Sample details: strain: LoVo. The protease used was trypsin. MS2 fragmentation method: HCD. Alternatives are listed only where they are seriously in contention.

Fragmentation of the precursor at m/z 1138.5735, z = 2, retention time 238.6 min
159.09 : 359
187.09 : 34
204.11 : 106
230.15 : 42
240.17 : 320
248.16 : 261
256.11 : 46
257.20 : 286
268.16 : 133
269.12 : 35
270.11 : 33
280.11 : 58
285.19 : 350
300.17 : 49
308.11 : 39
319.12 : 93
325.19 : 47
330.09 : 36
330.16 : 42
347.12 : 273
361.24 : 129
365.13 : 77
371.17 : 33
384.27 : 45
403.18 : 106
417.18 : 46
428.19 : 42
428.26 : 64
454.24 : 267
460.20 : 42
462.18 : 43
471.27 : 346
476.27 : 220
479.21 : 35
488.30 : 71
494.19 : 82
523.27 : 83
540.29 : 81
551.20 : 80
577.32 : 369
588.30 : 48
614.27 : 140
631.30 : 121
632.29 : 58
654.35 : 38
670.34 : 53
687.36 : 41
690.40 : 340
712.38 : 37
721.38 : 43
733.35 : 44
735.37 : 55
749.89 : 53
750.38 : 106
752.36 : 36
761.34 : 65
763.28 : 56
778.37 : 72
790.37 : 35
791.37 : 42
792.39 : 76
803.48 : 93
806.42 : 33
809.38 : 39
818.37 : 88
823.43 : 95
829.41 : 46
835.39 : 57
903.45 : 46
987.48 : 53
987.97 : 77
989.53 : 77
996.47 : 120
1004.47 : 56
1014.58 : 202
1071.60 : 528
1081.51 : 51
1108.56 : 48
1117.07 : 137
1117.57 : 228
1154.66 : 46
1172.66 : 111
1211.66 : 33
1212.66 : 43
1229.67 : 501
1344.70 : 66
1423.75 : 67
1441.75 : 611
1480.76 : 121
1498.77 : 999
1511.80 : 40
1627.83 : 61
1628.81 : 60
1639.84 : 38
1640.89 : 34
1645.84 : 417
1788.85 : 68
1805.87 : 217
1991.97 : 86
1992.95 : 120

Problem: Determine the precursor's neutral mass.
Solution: Mass (neutral) 2275.132 Da, computed as (m/z − 1.00728) × 2.

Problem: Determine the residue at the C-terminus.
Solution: That is lysine (K).

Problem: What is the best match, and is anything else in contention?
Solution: (carb)-KIWC(cam)FGPDGTGPNILTDITK 95% or K(carb)IWC(cam)FGPDGTGPNILTDITK 5%
Same sequence; the site is what is uncertain.

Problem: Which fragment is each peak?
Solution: {"159.09": "immonium W", "230.15": "y2-H2O", "248.16": "y2", "257.20": "a2", "268.16": "b2-NH3", "269.12": "int. GPN", "270.11": "int. GPD", "280.11": "int. C(cam)F-CO", "285.19": "b2", "300.17": "int. IW", "308.11": "int. C(cam)F", "319.12": "int. WC(cam)-CO", "325.19": "int. PNI", "330.16": "int. LTD", "347.12": "int. WC(cam)", "361.24": "y3", "365.13": "int. C(cam)FG", "417.18": "int. FGPD", "454.24": "b3-NH3", "460.20": "int. IWC(cam)", "462.18": "int. C(cam)FGP", "471.27": "b3", "476.27": "y4", "494.19": "int. WC(cam)F", "551.20": "int. WC(cam)FG", "577.32": "y5", "614.27": "b4-NH3", "631.30": "b4", "654.35": "int. PNILTD", "690.40": "y6", "712.38": "y14-H2O++", "721.38": "y14++", "749.89": "y15++", "761.34": "b5-NH3", "778.37": "b5", "803.48": "y7", "818.37": "b6-NH3", "823.43": "y16++", "835.39": "b6", "903.45": "y17++", "987.48": "y18-H2O++", "987.97": "y18-NH3++", "996.47": "y18++", "1014.58": "y9", "1071.60": "y10", "1211.66": "y12-H2O", "1212.66": "y12-NH3", "1229.67": "y12", "1344.70": "y13", "1423.75": "y14-H2O", "1441.75": "y14", "1480.76": "y15-H2O", "1498.77": "y15", "1627.83": "y16-H2O", "1628.81": "y16-NH3", "1645.84": "y16", "1788.85": "y17-NH3", "1805.87": "y17", "1991.97": "y18"}

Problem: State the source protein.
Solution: Elongation factor 2 (EEF2, P13639), residues 648 to 667.

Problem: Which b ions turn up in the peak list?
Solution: b2, b3, b4, b5 and b6.

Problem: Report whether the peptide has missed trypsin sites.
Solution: 1 (after K1).

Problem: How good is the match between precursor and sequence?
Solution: Error +0.8 ppm vs. calculated m/z 1138.5726.